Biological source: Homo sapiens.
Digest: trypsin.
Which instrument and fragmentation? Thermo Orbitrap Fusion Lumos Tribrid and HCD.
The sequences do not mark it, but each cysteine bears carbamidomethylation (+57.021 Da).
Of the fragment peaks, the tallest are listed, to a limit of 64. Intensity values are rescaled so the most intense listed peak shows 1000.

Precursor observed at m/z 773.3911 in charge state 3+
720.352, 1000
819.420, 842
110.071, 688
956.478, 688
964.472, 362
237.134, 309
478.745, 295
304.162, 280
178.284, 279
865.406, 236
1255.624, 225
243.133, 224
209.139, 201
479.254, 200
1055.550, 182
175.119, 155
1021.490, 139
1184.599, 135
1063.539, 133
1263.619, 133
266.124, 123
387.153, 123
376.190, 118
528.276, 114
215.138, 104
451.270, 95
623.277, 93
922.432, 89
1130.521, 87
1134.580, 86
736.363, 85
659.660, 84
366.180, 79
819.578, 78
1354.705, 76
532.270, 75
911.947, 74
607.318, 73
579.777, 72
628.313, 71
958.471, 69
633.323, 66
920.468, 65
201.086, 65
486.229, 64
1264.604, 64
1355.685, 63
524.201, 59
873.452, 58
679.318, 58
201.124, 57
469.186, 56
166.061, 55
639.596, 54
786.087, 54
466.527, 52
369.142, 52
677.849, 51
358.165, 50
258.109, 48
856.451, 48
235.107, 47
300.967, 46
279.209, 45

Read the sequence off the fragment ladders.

Neutral mass 2317.151 Da (precursor m/z 773.3911, 3+).

Starting from water plus a proton (19.018), the y series reads from the C-terminus:
y1 175.119: +156.101 = R
y2 304.162: +129.043 = E
y4 532.270: +228.108 = possibly D + L/I, or E + V, or M + P (order not shown)
y5 633.323: +101.053 = T
y6 720.352: +87.029 = S
y7 819.420: +99.068 = V
y8 956.478: +137.058 = H
y9 1055.550: +99.072 = V
y10 1184.599: +129.049 = E
y11 1255.624: +71.025 = A
y12 1354.705: +99.081 = V
From the final y ion to the full peptide (MH+): 963.45 = an unread stretch

b series, reading in from the N-terminus, initial value a proton (1.007):
b2 243.133: +242.126 = possibly E + L/I, or K + N (order not shown)
b4 479.254: +236.121 = possibly H + V (order not shown)
b5 607.318: +128.064 = Q
b6 736.363: +129.045 = E
b7 865.406: +129.043 = E
b8 964.472: +99.066 = V
b9 1063.539: +99.067 = V
b10 1134.580: +71.041 = A
b11 1263.619: +129.039 = E

That gives <gap 242.126><gap 236.121>QEEVVAEVHVST<gap 228.108>ER; these steps do not settle the rest.

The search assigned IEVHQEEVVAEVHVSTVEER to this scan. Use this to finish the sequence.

242.126 Da is IE, whose residues add up to 242.127.
236.121 Da is VH, whose residues add up to 236.127.
228.108 Da is VE, whose residues add up to 228.111.
Its calculated mass is 2317.155 Da, and the precursor gives 2317.151.

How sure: almost certain
Identified fragments: 110.07 is H immonium | 175.12 is y1 | 201.09 is internal AE | 201.12 is internal TV | 209.14 is internal VH-CO | 215.14 is a2 | 237.13 is internal VH | 243.13 is b2 | 258.11 is internal QE | 266.12 is internal HQ | 304.16 is y2 | 366.18 is internal EVH | 369.14 is internal QEE-H2O | 387.15 is internal QEE | 478.75 is y8^2 | 479.25 is b4 | 528.28 is y9^2 | 532.27 is y4 | 607.32 is b5 | 628.31 is y11^2 | 633.32 is y5 | 659.66 is y17^3 | 677.85 is y12^2 | 720.35 is y6 | 736.36 is b6 | 819.42 is y7 | 865.41 is b7 | 911.95 is y16-NH3^2 | 920.47 is y16^2 | 956.48 is y8 | 964.47 is b8 | 1055.55 is y9 | 1063.54 is b9 | 1134.58 is b10 | 1184.60 is y10 | 1255.62 is y11 | 1263.62 is b11 | 1354.71 is y12